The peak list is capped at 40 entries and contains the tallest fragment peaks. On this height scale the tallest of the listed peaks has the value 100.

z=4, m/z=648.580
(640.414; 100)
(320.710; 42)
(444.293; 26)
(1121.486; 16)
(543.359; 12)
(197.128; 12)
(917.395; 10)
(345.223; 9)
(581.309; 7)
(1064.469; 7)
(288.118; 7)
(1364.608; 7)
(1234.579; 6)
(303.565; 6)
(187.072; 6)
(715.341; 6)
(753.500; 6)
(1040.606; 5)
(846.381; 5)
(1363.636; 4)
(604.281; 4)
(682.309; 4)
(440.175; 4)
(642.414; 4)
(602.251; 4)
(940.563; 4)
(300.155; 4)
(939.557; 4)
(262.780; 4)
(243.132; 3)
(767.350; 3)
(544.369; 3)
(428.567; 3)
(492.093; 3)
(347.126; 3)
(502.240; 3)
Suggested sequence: TFSHELSDFGLESTTGEIPVVAVR
Est. probability: 99%
Molecular formula: C115H179N29O39 | Share of listed intensity explained: 86% | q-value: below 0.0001 | Organism: Bos taurus
Ions assigned:
| m/z | ion |
|---|---|
| 187.072 | internal GE |
| 197.128 | internal PV |
| 243.132 | internal EL |
| 288.118 | internal TGE |
| 300.155 | internal GLE |
| 320.710 | y6++ |
| 345.223 | y3 |
| 444.293 | y4 |
| 543.359 | y5 |
| 602.251 | b5 |
| 640.414 | y6 |
| 682.309 | b12++ |
| 715.341 | b6 |
| 753.500 | y7 |
| 767.350 | b14-H2O++ |
| 846.381 | b16-H2O++ |
| 917.395 | b8 |
| 939.557 | y9 |
| 940.563 | y9 M+1 |
| 1040.606 | y10 |
| 1064.469 | b9 |
| 1121.486 | b10 |
| 1234.579 | b11 |
| 1363.636 | b12 |

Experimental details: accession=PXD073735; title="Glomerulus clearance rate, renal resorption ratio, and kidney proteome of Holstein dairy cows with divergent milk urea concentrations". Organism of origin: Bos taurus. Recorded for this sample: strain: German Holstein; material: kidney cortex and medulla; medium: total mixed ration, 15% crude protein. The digesting enzyme was trypsin. MS/MS acquired on Q Exactive HF.